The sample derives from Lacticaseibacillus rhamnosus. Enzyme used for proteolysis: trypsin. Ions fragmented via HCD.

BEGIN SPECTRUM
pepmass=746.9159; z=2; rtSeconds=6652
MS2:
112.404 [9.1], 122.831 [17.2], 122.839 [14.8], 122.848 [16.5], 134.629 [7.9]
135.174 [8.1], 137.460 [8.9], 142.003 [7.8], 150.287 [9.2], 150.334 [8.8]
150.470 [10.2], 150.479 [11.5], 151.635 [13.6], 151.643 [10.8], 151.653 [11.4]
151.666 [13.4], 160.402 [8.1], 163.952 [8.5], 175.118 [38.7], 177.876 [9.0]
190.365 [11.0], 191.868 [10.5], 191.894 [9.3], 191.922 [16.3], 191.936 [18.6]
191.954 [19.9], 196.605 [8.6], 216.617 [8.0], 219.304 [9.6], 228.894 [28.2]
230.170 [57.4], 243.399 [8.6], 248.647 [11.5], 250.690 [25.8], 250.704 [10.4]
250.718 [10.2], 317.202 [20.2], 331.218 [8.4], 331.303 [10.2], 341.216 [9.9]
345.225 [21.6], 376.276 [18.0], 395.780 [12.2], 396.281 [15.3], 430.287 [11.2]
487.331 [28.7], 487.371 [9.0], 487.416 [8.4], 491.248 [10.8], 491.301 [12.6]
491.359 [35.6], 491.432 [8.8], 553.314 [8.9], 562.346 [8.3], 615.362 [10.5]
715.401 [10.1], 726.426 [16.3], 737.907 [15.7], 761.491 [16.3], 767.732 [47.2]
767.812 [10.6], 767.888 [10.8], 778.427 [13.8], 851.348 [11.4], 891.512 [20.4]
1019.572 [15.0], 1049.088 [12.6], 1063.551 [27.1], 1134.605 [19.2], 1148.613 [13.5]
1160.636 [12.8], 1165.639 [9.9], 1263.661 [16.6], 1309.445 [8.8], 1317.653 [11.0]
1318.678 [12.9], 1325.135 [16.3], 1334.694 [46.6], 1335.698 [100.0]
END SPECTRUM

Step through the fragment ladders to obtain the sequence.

The precursor at m/z 746.9159 with charge 2+ has a neutral mass of 1491.817 Da.

y ions in order from the C-terminus, measured from water plus a proton (19.018):
y1 175.118: +156.100 = R
y3 345.225: +170.107 = a gap that fits A + V, or G + L/I (order open)
y(n) 715.401: +370.176 = an unresolved gap
y(n) 1063.551: +348.150 = an unresolved gap
From the final y ion to the whole peptide (MH+): 429.27 = a gap that fits L/I + S, or T + V, after taking off the terminal +229.16 (order open)

Series: b; read from: N-terminus; start: a proton (1.007):
b1 317.202: +316.195 = S with the terminal +229.16
b2 430.287: +113.085 = L/I
b4 615.362: +185.075 = a gap that fits A + N, or G + Q (order open)
b5 778.427: +163.065 = Y
b6 891.512: +113.085 = L/I
b7 1019.572: +128.060 = Q
b8 1148.613: +129.041 = E
Final b -> MH+ less water: 326.20 = an unresolved gap

These singly charged ions give only part of the sequence: (tmt)-SL[185.075 Da]YLQE[170.107 Da]R. I and L are not distinguished.

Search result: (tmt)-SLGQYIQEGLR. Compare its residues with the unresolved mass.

The gap of 185.075 is GQ, calculated 185.080.
The gap of 170.107 is GL, calculated 170.106.
Whole peptide: calculated 1491.825 Da, measured 1491.817.

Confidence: 90%
Fragment annotation: 175.12: y1 | 345.23: y3 | 715.40: y6 | 1063.55: y9 | 317.20: b1 | 430.29: b2 | 615.36: b4 | 778.43: b5 | 891.51: b6 | 1019.57: b7 | 1148.61: b8 | 737.91: precursor-H2O++ | 230.17: intact tag